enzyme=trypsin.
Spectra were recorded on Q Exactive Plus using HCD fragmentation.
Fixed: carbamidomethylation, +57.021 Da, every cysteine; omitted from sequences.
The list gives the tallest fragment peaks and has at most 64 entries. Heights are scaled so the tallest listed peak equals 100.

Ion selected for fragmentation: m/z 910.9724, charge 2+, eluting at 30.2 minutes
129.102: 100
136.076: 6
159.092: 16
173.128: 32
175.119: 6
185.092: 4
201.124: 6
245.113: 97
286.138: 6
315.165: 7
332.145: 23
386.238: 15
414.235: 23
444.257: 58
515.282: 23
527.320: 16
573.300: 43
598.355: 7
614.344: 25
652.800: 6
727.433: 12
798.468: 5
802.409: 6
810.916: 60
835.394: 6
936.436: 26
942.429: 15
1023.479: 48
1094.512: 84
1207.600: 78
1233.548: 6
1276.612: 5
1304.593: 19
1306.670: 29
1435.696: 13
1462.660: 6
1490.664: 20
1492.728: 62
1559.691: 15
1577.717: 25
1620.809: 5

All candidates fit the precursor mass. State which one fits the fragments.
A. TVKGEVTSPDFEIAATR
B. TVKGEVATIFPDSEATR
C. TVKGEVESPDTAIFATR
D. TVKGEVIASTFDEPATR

Option D. Series b and y, matched ions: 11 for A, 11 for B, 11 for C and 19 for D.

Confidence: very strong, 99%
Annotated peaks: 175.119 -> y1, 444.257 -> y4, 573.300 -> y5, 835.394 -> y7, 936.436 -> y8, 1023.479 -> y9, 1094.512 -> y10, 1207.600 -> y11, 1306.670 -> y12, 1435.696 -> y13, 1492.728 -> y14, 1620.809 -> y15, 810.916 -> y15^2+, 201.124 -> b2, 386.238 -> b4, 515.282 -> b5, 614.344 -> b6, 727.433 -> b7, 798.468 -> b8, 802.409 -> y15-NH3^2+, 173.128 -> a2, 286.138 -> internal-GEV, 315.165 -> internal-KGE, 414.235 -> internal-VKGE
Likely interfering peptide: GGERPAATSDYQAWSPE/2 at m/z 911.41, with 245.113 -> y2, 332.145 -> y3, 942.429 -> b10, 1233.548 -> b12, 1304.593 -> b13, 1490.664 -> b14